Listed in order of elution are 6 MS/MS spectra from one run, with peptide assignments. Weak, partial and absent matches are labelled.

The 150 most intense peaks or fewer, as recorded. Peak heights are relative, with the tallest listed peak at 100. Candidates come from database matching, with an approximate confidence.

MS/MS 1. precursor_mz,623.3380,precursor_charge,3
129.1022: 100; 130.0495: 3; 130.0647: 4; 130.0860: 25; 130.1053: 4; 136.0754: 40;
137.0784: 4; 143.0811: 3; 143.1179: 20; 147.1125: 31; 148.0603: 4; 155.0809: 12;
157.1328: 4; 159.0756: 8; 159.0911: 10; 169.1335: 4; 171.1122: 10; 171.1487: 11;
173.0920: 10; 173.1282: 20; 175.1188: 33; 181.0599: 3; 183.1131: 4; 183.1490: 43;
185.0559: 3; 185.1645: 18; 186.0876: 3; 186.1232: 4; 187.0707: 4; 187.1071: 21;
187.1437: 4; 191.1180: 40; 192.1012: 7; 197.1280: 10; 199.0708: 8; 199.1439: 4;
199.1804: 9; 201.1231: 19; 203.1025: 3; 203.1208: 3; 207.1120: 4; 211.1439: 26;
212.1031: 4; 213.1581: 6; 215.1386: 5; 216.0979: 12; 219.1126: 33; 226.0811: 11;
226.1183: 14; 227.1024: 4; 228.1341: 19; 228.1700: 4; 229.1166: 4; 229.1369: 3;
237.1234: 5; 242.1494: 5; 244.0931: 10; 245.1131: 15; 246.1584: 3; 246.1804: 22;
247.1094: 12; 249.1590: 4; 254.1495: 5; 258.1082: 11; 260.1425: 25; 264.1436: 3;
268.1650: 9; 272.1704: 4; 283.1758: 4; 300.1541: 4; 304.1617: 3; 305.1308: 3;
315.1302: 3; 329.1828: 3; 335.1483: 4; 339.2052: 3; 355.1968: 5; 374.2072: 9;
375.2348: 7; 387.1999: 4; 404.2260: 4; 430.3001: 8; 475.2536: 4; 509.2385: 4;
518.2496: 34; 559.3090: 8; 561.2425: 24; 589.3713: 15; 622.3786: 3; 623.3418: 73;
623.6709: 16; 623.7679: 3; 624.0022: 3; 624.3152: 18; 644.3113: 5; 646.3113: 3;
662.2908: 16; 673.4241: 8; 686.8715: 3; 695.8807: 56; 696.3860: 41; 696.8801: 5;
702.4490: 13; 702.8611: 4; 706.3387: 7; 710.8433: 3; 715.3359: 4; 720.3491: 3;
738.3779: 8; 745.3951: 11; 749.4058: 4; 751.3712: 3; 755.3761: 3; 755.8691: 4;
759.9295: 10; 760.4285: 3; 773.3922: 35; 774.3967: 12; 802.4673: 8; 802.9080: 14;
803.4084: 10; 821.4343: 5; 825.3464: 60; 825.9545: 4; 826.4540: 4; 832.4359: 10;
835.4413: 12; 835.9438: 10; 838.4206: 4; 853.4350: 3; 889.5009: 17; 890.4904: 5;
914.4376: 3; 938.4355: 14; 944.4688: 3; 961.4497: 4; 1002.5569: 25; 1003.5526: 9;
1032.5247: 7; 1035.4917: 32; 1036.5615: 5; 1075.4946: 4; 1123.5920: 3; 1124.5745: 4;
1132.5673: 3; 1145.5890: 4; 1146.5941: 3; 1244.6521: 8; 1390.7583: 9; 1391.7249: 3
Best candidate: FAMKPGLSFSEKD[Methyl]AVVK
Confidence in the match: 65%
Could also be: FAMKPGLSFSEK[Methyl]DAVVK (confidence 15%); anything else (confidence 20%)
The doubt is over which residue is modified.
Neutral mass: 1866.992 Da
Interpreted peaks, assuming the first: 147.1125 (y(1)); 246.1804 (y(2)); 173.1282 (y(3)(2+)); 673.4241 (y(6)); 802.4673 (y(7)); 889.5009 (y(8)); 1036.5615 (y(9)); 1123.5920 (y(10)); 1390.7583 (y(13)); 695.8807 (y(13)(2+)); 759.9295 (y(14)(2+)); 219.1126 (b(2)); 832.4359 (b(8)); 129.1022 (y(1)-H2O); 130.0860 (y(1)-NH3); 228.1700 (y(2)-H2O); 686.8715 (y(13)-H2O(2+)); 802.9080 (b(15)-H2O(2+)); 191.1180 (a(2)); 268.1650 (int(PGL)); 283.1758 (int(KPG)); 300.1541 (int(D[Methyl]AV)); 329.1828 (int(KD[Methyl]A)); 355.1968 (int(PGLS)); 696.3860 (y(13)(2+) isotope); 760.4285 (y(14)(2+) isotope); 803.4084 (b(15)-H2O(2+) isotope)

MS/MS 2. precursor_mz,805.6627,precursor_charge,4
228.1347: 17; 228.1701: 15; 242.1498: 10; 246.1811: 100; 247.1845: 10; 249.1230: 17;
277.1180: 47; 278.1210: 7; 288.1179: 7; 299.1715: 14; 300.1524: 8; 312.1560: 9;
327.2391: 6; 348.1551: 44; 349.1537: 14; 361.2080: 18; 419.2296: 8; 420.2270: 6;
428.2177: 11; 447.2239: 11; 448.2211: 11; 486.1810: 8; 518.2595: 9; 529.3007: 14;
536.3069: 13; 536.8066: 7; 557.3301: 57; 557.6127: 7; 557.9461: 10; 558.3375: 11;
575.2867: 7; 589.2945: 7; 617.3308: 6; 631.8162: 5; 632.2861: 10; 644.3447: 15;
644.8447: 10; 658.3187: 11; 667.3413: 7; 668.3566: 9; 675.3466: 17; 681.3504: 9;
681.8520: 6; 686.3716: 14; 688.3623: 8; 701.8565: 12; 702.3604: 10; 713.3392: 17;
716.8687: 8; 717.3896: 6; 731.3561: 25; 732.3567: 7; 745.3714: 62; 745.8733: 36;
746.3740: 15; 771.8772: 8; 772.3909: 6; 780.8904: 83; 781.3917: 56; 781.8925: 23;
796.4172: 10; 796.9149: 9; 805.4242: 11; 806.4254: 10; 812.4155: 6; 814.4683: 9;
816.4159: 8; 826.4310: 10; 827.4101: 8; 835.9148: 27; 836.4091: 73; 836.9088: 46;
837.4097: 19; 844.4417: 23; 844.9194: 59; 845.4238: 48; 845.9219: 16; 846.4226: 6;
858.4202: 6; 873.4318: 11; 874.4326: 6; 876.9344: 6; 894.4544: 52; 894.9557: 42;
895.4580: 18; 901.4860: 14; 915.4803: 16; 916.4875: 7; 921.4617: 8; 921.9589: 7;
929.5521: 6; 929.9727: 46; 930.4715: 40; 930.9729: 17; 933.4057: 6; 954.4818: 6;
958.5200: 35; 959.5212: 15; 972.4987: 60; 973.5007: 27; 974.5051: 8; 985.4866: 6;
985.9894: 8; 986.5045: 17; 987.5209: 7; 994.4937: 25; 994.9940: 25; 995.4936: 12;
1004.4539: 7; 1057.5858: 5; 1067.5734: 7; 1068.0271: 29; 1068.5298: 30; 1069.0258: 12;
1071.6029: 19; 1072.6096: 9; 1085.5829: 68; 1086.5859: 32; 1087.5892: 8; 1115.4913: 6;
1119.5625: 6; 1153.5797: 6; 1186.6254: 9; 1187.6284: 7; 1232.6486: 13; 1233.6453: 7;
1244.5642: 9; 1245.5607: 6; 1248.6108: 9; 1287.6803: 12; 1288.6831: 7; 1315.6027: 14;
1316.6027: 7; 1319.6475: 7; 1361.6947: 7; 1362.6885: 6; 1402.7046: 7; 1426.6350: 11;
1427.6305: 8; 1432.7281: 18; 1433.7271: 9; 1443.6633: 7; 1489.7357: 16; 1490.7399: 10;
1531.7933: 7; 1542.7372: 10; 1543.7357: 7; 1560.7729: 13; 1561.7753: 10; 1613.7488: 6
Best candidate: VKSESGE[Methyl]IAGIFEAVQASDTDLGSKEPVDVK
Confidence in the match: 40%
Could also be: VKSE[Methyl]SGEIAGIFEAVQASDTDLGSKEPVDVK (confidence 40%); anything else (confidence 20%)
The doubt is over which residue is modified.
Neutral mass: 3218.622 Da
Interpreted peaks, assuming the first: 246.1811 (y(2)); 361.2080 (y(3)); 557.3301 (y(5)); 686.3716 (y(6)); 814.4683 (y(7)); 958.5200 (y(9)); 1071.6029 (y(10)); 536.3069 (y(10)(2+)); 1186.6254 (y(11)); 1287.6803 (y(12)); 644.3447 (y(12)(2+)); 1402.7046 (y(13)); 701.8565 (y(13)(2+)); 1489.7357 (y(14)); 745.3714 (y(14)(2+)); 1560.7729 (y(15)); 780.8904 (y(15)(2+)); 844.9194 (y(16)(2+)); 894.4544 (y(17)(2+)); 929.9727 (y(18)(2+)); 994.4937 (y(19)(2+)); 1068.0271 (y(20)(2+)); 228.1701 (b(2)); 731.3561 (b(7)); 844.4417 (b(8)); 915.4803 (b(9)); 972.4987 (b(10)); 1085.5829 (b(11)); 1232.6486 (b(12)); 1361.6947 (b(13)); 681.3504 (b(13)(2+)); 1432.7281 (b(14)); 716.8687 (b(14)(2+)); 1531.7933 (b(15)); 668.3566 (y(6)-H2O); 835.9148 (y(16)-H2O(2+)); 836.4091 (y(16)-NH3(2+)); 921.4617 (y(18)-NH3(2+)); 985.4866 (y(19)-H2O(2+)); 713.3392 (b(7)-H2O); 826.4310 (b(8)-H2O); 827.4101 (b(8)-NH3); 954.4818 (b(10)-H2O); 1067.5734 (b(11)-H2O); 1057.5858 (a(11)); 228.1347 (int(VQ)); 242.1498 (int(IAG)); 249.1230 (int(FE-CO)); 277.1180 (int(FE)); 288.1179 (int(SGE[Methyl])); 299.1715 (int(AVQ)); 300.1524 (int(EAV)); 312.1560 (int(PVD)); 348.1551 (int(FEA)); 447.2239 (int(GIFE)); 247.1845 (y(2) isotope); 278.1210 (int(FE) isotope); 536.8066 (y(10)(2+) isotope); 558.3375 (y(5) isotope); 644.8447 (y(12)(2+) isotope); 681.8520 (b(13)(2+) isotope); 702.3604 (y(13)(2+) isotope); 732.3567 (b(7) isotope); 745.8733 (y(14)(2+) isotope); 746.3740 (y(14)(2+) 2nd isotope); 781.3917 (y(15)(2+) isotope); 781.8925 (y(15)(2+) 2nd isotope); 836.9088 (y(16)-NH3(2+) isotope); 837.4097 (y(16)-NH3(2+) 2nd isotope); 845.4238 (y(16)(2+) isotope); 845.9219 (y(16)(2+) 2nd isotope); 846.4226 (y(16)(2+) 3rd isotope); 894.9557 (y(17)(2+) isotope); 895.4580 (y(17)(2+) 2nd isotope); 916.4875 (b(9) isotope); 921.9589 (y(18)-NH3(2+) isotope); 930.4715 (y(18)(2+) isotope); 930.9729 (y(18)(2+) 2nd isotope); 959.5212 (y(9) isotope); 973.5007 (b(10) isotope); 974.5051 (b(10) 2nd isotope); 985.9894 (y(19)-H2O(2+) isotope); 994.9940 (y(19)(2+) isotope); 995.4936 (y(19)(2+) 2nd isotope); 1068.5298 (y(20)(2+) isotope); 1069.0258 (y(20)(2+) 2nd isotope); 1072.6096 (y(10) isotope); 1086.5859 (b(11) isotope); 1087.5892 (b(11) 2nd isotope); 1187.6284 (y(11) isotope); 1233.6453 (b(12) isotope); 1288.6831 (y(12) isotope); 1362.6885 (b(13) isotope); 1433.7271 (b(14) isotope); 1490.7399 (y(14) isotope); 1561.7753 (y(15) isotope)

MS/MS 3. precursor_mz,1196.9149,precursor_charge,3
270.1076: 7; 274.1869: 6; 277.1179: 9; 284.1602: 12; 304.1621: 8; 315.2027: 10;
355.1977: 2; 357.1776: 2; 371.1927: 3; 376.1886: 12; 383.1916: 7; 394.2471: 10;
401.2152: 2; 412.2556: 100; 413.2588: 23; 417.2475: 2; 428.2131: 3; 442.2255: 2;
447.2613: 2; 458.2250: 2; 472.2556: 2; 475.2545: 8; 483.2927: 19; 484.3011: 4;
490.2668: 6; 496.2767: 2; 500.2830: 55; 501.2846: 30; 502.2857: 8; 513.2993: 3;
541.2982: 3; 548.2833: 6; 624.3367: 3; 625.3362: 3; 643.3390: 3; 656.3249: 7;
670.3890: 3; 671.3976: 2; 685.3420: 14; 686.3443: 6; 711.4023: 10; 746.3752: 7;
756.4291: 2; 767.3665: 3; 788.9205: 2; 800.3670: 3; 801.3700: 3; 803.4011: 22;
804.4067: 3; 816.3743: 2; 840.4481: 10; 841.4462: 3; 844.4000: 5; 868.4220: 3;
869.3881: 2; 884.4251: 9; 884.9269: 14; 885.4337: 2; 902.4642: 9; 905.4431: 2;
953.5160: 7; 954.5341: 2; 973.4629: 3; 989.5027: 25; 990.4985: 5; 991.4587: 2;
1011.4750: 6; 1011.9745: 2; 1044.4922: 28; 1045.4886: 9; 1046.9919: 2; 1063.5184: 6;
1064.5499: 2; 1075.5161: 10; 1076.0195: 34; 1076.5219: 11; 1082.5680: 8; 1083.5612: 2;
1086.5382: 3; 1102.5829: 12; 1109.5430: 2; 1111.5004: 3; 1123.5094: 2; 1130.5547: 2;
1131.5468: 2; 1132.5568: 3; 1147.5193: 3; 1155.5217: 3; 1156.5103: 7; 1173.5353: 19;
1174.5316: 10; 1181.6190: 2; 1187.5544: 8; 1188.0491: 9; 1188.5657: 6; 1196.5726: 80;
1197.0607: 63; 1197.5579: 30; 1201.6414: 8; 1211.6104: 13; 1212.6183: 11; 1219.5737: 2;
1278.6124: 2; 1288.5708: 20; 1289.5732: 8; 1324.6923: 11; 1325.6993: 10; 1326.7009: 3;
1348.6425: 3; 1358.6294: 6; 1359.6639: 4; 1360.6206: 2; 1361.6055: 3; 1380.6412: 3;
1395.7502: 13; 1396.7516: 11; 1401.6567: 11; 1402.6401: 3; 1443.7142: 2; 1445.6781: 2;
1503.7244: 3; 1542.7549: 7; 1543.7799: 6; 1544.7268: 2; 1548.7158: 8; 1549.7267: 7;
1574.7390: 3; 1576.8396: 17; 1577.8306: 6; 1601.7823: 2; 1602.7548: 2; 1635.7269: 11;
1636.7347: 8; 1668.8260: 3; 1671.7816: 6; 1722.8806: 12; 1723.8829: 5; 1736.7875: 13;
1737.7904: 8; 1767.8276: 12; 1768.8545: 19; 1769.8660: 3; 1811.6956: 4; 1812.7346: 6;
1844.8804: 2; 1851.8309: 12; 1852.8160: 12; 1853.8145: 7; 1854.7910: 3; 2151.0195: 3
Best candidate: FDKVNYNGFSGSAGGVNTNNFALEELEEVAPPAK via the M+3 peak
Confidence in the match: 55%
Could also be: FDKVNYN[Deamidated]GFSGSAGGVNTNNFALEELEEVAPPAK via the M+2 peak (confidence 30%); anything else (confidence 15%)
Either deamidation, or the instrument picked a heavier isotope.
Neutral mass: 3587.723 Da (M+3 peak)
Interpreted peaks, assuming the first: 315.2027 (y(3)); 412.2556 (y(4)); 483.2927 (y(5)); 711.4023 (y(7)); 840.4481 (y(8)); 953.5160 (y(9)); 1082.5680 (y(10)); 1211.6104 (y(11)); 1324.6923 (y(12)); 1395.7502 (y(13)); 1548.7158 (y(30)(2+)); 490.2668 (b(4)); 767.3665 (b(6)); 394.2471 (y(4)-H2O); 1064.5499 (y(10)-H2O); 1401.6567 (y(28)-NH3(2+)); 472.2556 (b(4)-H2O); 1155.5217 (b(10)-NH3); 413.2588 (y(4) isotope); 841.4462 (y(8) isotope); 1212.6183 (y(11) isotope); 1325.6993 (y(12) isotope); 1326.7009 (y(12) 2nd isotope); 1396.7516 (y(13) isotope)

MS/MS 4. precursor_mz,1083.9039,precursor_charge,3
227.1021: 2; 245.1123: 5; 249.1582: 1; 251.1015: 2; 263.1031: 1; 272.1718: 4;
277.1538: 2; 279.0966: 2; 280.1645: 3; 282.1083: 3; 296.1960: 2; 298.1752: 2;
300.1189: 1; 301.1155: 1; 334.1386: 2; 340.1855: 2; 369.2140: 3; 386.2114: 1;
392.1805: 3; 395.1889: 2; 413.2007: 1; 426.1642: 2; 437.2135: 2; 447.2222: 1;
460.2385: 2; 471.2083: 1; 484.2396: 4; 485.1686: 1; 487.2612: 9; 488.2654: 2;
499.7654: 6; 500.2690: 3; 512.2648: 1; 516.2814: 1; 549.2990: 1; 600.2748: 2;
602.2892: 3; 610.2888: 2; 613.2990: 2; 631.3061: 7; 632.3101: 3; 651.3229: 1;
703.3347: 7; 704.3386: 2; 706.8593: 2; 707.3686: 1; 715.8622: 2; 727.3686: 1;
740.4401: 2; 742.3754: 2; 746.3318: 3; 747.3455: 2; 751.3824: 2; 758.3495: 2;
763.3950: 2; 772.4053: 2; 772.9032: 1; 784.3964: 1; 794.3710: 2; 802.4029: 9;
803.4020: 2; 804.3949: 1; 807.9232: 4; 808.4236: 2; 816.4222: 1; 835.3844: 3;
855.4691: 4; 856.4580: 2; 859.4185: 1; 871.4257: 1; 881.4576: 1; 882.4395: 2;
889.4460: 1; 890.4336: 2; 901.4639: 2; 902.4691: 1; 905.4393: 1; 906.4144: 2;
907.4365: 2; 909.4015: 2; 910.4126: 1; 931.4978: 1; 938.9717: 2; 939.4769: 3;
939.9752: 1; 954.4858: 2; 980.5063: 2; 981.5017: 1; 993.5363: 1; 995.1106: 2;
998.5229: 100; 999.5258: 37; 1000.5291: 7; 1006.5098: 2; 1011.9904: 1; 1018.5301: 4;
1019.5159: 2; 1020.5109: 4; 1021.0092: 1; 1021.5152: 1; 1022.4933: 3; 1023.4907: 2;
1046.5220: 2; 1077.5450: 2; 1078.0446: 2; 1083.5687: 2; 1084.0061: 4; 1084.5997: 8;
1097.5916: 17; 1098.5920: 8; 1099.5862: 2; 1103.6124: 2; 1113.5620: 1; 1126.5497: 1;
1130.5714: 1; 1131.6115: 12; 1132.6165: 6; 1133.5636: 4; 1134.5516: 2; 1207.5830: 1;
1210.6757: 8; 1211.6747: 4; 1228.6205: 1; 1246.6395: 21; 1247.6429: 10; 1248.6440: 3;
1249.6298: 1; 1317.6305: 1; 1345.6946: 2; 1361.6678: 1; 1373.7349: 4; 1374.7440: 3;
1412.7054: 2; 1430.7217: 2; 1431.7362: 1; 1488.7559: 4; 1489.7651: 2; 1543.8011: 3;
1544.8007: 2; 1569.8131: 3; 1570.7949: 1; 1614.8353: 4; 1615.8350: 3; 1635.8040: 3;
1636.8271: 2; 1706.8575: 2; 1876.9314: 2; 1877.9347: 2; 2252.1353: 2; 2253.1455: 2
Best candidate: not identified
Neutral mass: 3248.690 Da

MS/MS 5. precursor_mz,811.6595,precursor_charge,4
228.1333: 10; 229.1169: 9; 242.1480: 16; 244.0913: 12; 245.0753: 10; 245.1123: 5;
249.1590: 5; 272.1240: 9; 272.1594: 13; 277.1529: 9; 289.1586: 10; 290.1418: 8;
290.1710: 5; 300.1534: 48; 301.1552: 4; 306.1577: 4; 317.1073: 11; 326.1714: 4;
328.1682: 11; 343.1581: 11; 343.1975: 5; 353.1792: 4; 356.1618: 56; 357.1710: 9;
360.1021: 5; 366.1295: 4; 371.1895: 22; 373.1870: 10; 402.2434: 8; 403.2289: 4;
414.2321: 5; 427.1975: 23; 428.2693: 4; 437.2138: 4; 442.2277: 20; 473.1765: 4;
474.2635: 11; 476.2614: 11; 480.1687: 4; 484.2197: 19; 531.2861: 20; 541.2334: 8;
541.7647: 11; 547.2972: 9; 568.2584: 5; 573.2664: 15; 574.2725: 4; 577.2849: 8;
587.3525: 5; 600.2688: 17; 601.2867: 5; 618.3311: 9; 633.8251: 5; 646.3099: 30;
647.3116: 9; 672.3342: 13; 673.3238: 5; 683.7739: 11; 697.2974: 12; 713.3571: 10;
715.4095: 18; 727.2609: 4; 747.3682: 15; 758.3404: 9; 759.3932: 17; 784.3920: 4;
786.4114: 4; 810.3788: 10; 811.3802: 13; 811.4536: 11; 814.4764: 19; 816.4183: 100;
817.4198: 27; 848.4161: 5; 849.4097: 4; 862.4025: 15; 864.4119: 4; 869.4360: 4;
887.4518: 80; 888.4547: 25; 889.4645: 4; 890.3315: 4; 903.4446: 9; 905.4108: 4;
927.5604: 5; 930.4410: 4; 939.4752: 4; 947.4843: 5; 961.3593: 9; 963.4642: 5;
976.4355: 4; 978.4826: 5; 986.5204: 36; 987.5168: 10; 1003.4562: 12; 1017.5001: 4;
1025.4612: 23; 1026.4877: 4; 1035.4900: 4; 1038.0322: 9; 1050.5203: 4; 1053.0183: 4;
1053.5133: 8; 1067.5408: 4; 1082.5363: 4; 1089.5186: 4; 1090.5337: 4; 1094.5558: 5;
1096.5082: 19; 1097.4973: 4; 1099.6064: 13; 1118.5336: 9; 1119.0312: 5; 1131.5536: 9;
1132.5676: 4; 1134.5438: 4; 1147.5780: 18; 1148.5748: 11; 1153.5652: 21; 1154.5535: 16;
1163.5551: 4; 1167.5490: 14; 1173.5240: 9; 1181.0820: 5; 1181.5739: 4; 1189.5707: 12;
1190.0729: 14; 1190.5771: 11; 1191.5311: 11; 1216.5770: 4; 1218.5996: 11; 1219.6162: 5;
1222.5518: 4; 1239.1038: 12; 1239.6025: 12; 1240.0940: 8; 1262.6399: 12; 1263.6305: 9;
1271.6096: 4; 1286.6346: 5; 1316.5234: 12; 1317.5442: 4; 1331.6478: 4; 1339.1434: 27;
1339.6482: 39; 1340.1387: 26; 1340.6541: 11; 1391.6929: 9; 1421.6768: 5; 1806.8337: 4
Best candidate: AEVAAMVYQALKDANKWDLSGVNSDYIVTA via the M+1 peak
Confidence in the match: 90%
Mods: none; Neutral mass: 3242.609 Da (M+1 peak)
Interpreted peaks: 290.1710 (y(3)); 300.1534 (b(3)); 371.1895 (b(4)); 442.2277 (b(5)); 573.2664 (b(6)); 672.3342 (b(7)); 963.4642 (b(9)); 1147.5780 (b(11)); 1131.5536 (b(21)(2+)); 1181.0820 (b(22)(2+)); 1339.1434 (b(25)(2+)); 864.4119 (y(8)-H2O); 353.1792 (b(4)-H2O); 1050.5203 (b(19)-H2O(2+)); 272.1594 (a(3)); 343.1975 (a(4)); 414.2321 (a(5)); 301.1552 (b(3) isotope); 574.2725 (b(6) isotope); 1148.5748 (b(11) isotope); 1181.5739 (b(22)(2+) isotope); 1339.6482 (b(25)(2+) isotope); 1340.1387 (b(25)(2+) 2nd isotope)

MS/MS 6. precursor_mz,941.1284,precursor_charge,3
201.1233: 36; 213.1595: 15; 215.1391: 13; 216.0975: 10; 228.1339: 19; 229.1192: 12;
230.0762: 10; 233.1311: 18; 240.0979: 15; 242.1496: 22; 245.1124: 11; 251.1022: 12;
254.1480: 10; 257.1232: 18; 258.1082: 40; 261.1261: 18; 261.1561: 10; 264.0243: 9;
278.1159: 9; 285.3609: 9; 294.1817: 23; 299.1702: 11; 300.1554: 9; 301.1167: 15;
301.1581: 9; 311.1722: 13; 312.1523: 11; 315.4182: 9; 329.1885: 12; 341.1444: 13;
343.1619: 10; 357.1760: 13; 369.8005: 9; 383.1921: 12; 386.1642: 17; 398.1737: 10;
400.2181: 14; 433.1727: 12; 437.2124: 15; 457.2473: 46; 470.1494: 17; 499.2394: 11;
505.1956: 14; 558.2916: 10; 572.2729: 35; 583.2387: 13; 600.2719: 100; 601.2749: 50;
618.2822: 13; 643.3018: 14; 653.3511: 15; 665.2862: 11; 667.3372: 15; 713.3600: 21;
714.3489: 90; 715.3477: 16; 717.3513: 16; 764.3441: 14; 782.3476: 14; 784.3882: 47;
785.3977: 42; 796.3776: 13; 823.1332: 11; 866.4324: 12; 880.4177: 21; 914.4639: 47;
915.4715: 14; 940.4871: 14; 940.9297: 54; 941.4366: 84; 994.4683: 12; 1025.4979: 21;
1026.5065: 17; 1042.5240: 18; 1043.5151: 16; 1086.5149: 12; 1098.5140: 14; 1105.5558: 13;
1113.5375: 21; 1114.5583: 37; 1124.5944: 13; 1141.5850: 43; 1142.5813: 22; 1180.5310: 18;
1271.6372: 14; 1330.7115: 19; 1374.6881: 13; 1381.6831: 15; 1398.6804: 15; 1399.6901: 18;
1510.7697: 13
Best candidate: M[Oxidation]LDELYVNWLQQEVQSIAAN[Deamidated]YFK via the M+2 peak
Confidence in the match: 60%
Could also be: anything else (confidence 40%)
Neutral mass: 2820.363 Da (M+2 peak)
Interpreted peaks: 294.1817 (y(2)); 457.2473 (y(3)); 572.2729 (y(4)); 643.3018 (y(5)); 714.3489 (y(6)); 914.4639 (y(8)); 1042.5240 (y(9)); 1141.5850 (y(10)); 1398.6804 (y(12)); 261.1261 (b(2)); 505.1956 (b(4)); 618.2822 (b(5)); 880.4177 (b(7)); 994.4683 (b(8)); 1180.5310 (b(9)); 1025.4979 (y(9)-NH3); 1381.6831 (y(12)-NH3); 1271.6372 (y(21)-NH3(2+)); 600.2719 (b(5)-H2O); 717.3513 (b(6)-CH4SO); 233.1311 (a(2)); 258.1082 (int(AAN[Deamidated])); 357.1760 (int(QEV)); 400.2181 (int(QSIA)); 601.2749 (b(5)-H2O isotope); 715.3477 (y(6) isotope); 915.4715 (y(8) isotope); 1026.5065 (y(9)-NH3 isotope); 1142.5813 (y(10) isotope); 1399.6901 (y(12) isotope)

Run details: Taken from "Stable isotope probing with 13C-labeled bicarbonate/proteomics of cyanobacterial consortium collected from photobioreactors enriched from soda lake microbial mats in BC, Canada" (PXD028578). Taxonomy: Phormidium sp. OSCR. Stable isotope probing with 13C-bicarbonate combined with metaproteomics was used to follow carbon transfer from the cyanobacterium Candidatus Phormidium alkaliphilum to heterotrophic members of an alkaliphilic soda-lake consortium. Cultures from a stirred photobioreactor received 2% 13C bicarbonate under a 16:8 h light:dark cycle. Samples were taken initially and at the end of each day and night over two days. Sample details: material: cell pellet; treatment: 13C-bicarbonate (2% 13C); setting: stirred photobioreactor, 16:8 h light:dark. The peptides result from digestion with trypsin. These are HCD spectra acquired on Q Exactive.